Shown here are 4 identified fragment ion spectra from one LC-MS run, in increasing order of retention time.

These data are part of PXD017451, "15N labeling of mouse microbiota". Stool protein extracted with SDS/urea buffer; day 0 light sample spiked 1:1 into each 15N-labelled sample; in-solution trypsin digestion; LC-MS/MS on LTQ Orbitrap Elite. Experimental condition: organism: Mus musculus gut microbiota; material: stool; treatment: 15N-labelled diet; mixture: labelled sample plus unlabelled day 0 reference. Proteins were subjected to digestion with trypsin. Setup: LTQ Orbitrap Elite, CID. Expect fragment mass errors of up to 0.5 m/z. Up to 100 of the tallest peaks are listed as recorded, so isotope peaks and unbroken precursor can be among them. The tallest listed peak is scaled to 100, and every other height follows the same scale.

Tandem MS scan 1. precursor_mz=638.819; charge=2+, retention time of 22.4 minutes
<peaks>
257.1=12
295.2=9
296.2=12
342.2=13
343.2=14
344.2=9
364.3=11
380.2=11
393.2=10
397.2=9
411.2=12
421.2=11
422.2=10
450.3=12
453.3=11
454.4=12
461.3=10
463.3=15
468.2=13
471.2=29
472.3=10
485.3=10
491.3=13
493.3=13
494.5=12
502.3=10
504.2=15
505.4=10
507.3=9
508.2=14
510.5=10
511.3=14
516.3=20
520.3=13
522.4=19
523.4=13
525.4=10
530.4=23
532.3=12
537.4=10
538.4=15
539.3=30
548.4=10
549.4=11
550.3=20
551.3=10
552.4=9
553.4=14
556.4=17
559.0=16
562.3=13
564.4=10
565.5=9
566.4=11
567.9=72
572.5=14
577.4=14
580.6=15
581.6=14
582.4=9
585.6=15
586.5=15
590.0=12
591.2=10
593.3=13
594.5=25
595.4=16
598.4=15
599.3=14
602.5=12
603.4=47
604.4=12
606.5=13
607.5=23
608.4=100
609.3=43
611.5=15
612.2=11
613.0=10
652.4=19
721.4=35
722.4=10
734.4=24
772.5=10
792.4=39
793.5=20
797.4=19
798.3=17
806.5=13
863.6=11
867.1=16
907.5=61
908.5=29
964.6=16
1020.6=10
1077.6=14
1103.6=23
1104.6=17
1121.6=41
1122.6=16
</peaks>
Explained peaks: 471.2 [y4], 608.4 [y5], 721.4 [y6], 792.4 [y7], 907.5 [y8], 1020.6 [y9], 567.9 [y10²⁺], 603.4 [y11²⁺], 257.1 [b3], 485.3 [b5], 556.4 [b6], 806.5 [b8], 1121.6 [b11], 468.2 [b5-NH3], 539.3 [b6-NH3], 652.4 [b7-NH3], 342.2 [a4], 472.3 [y4 M+1], 609.3 [y5 M+1], 722.4 [y6 M+1], 793.5 [y7 M+1], 908.5 [y8 M+1], 1122.6 [b11 M+1]
Candidate: AANLDAIHDTVH (near certain)
Formula: C54H85N17O19; Theoretical neutral mass: 1275.6208 Da; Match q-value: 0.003; Peptide ends: one end was not made by the enzyme; Order not shown by the fragments: D9-V11

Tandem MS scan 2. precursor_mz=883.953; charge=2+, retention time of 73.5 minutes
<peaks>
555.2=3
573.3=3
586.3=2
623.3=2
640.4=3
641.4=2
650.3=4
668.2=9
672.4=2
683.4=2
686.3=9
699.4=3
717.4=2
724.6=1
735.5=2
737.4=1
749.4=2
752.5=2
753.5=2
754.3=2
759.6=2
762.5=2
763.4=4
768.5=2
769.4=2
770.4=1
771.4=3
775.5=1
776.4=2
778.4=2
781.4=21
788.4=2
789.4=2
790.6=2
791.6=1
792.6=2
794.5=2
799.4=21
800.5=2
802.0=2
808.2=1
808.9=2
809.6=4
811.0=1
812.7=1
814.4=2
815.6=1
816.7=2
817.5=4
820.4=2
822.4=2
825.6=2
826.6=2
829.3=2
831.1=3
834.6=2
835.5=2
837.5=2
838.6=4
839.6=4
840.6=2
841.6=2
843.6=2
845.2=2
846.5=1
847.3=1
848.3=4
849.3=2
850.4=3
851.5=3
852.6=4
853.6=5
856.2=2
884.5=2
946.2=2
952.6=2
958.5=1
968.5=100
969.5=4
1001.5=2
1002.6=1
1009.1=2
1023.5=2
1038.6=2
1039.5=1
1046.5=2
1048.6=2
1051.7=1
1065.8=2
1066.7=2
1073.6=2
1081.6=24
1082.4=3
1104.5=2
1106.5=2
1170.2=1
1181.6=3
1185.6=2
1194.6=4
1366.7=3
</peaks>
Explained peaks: 586.3 [y4], 699.4 [y5], 968.5 [y8], 1081.6 [y9], 1194.6 [y10], 1366.7 [y12], 573.3 [b6], 686.3 [b7], 799.4 [b8], 1181.6 [b12], 555.2 [b6-H2O], 668.2 [b7-H2O], 781.4 [b8-H2O], 771.4 [a8], 800.5 [b8 M+1], 969.5 [y8 M+1], 1082.4 [y9 M+1]
Candidate: GTLEGDIIPGDITFYR (very likely)
Formula: C80H123N19O26; Theoretical neutral mass: 1765.8887 Da; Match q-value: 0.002; Peptide ends: one end was not made by the enzyme; Order not shown by the fragments: G1-E4, G5-D6, P9-D11, T13-R16

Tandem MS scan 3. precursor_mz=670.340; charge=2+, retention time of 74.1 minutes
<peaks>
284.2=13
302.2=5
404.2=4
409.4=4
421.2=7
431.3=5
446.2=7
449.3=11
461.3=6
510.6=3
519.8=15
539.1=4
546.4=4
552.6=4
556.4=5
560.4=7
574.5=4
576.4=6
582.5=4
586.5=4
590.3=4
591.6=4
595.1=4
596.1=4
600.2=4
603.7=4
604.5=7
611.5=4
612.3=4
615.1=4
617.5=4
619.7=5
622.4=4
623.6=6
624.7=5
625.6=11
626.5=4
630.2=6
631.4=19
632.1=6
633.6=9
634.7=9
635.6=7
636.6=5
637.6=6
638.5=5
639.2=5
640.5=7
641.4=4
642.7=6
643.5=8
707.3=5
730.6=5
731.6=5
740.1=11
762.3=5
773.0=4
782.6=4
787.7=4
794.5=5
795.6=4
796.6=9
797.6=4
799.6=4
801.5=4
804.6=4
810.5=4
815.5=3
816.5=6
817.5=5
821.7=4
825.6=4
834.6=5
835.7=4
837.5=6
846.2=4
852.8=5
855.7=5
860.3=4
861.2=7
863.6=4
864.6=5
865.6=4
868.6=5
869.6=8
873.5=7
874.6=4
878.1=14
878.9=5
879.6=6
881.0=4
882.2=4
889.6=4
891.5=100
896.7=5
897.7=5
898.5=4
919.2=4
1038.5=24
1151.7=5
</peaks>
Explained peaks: 404.2 [y3], 461.3 [y4], 560.4 [y5], 794.5 [y7], 891.5 [y8], 1038.5 [y9], 519.8 [y9²⁺], 1151.7 [y10], 302.2 [b3], 449.3 [b4], 546.4 [b5], 633.6 [b6], 879.6 [b8], 873.5 [y8-H2O], 284.2 [b3-H2O], 431.3 [b4-H2O], 874.6 [y8-H2O M+1]
Candidate: STIFPSFVGHTF (near certain)
Formula: C65H90N14O17; Theoretical neutral mass: 1338.6608 Da; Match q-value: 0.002; Peptide ends: one end was not made by the enzyme; Order not shown by the fragments: S1-T2, H10-F12

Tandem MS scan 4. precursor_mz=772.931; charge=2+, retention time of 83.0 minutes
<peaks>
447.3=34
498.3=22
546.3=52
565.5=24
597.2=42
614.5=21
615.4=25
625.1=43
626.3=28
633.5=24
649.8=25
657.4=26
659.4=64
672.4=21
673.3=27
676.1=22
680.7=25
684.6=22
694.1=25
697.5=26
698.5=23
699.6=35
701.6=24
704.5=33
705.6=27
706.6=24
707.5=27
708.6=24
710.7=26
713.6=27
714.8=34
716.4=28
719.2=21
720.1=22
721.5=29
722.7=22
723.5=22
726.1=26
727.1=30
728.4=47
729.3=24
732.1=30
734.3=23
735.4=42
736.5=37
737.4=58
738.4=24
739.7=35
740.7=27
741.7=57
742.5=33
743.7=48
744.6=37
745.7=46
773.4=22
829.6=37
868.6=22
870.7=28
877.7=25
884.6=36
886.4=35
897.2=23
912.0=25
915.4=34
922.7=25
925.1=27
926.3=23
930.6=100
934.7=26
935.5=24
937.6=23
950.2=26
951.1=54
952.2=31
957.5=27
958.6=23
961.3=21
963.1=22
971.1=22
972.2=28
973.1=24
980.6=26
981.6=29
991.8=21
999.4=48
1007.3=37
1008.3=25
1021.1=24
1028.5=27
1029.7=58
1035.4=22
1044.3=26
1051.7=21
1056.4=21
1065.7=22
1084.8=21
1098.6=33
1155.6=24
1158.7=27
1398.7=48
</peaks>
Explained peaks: 447.3 [y5], 546.3 [y6], 659.4 [y7], 829.6 [y9], 930.6 [y10], 1029.7 [y11], 1158.7 [y12], 615.4 [b6], 716.4 [b7], 886.4 [b9], 999.4 [b10], 1098.6 [b11], 1155.6 [b12], 1398.7 [b15], 498.3 [b5-H2O], 597.2 [b6-H2O], 981.6 [b10-H2O]
Candidate: DLGTEVTAVLVGSGVK (near certain)
Formula: C67H117N17O24; Theoretical neutral mass: 1543.8457 Da; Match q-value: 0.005; Peptide ends: one end was not made by the enzyme; Order not shown by the fragments: D1-T4, A8-V9, S13-V15